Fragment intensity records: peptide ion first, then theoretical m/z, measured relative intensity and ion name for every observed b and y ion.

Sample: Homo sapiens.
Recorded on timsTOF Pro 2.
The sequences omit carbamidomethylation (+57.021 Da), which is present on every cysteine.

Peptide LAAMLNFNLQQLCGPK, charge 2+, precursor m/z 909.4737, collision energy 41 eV
185.128 60 b2
256.166 43 b3
301.187 51 y3
387.206 53 b4
461.218 100 y4
500.290 61 b5
574.302 38 y5
614.333 41 b6
702.360 34 y6
761.401 27 b7
830.419 53 y7
875.444 22 b8
943.503 17 y8
988.528 22 b9
1057.546 49 y9
1204.614 20 y10
1318.657 54 y11
1431.741 22 y12
1562.782 25 y13
1633.819 9 y14

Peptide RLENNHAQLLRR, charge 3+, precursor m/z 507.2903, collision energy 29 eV
382.694 35 b6^2+
418.212 10 b7^2+
482.241 84 b8^2+
513.278 49 b4
557.388 24 y4
561.318 42 y9^2+
625.839 30 y10^2+
627.321 100 b5
673.376 41 b11^2+
682.381 73 y11^2+
685.447 49 y5
835.417 35 b7

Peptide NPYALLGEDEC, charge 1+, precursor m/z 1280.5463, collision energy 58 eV
375.166 44 b3
446.203 59 b4
559.287 100 b5
609.182 39 y5
672.372 35 b6
722.266 29 y6
729.393 47 b7
835.350 64 y7
858.436 40 b8
906.387 60 y8
973.463 17 b9
1069.451 9 y9
1102.505 19 b10
1166.503 28 y10

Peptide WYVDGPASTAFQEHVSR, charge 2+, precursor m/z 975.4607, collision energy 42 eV
350.150 34 b2
498.278 83 y4
564.245 12 b4
621.267 48 b5
627.321 31 y5
789.357 11 b7
876.389 25 b8
902.448 29 y7
973.485 26 y8
977.436 100 b9
1074.533 48 y9
1161.565 28 y10
1329.655 44 y12
1386.676 48 y13
1452.643 51 b13
1501.703 27 y14